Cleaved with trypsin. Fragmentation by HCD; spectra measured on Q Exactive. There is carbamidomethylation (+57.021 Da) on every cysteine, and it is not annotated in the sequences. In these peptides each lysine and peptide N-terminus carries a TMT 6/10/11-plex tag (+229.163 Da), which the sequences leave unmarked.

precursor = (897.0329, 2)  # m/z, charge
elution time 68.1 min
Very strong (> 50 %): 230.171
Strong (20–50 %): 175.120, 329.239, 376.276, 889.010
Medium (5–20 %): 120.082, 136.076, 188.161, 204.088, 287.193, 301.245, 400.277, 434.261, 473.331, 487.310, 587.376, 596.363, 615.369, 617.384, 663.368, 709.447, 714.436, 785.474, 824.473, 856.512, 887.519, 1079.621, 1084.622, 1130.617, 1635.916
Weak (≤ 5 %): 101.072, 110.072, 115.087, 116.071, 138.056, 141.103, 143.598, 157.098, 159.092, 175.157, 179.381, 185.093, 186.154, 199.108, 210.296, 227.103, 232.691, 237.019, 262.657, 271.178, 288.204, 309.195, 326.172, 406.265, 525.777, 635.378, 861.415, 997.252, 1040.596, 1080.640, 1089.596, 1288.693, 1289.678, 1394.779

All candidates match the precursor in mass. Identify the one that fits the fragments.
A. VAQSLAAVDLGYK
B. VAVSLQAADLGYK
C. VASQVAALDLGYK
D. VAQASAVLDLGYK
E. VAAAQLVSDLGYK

C, which is VASQVAALDLGYK.

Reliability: 0.99
Peaks accounted for: {"101.07": "immonium Q", "136.08": "immonium Y", "230.17": "intact tag", "301.25": "a1", "329.24": "b1", "376.28": "y1", "400.28": "b2", "487.31": "b3", "587.38": "a4", "596.36": "y3", "615.37": "b4", "709.45": "y4", "714.44": "b5", "785.47": "b6", "824.47": "y5", "856.51": "b7", "1084.62": "b9"}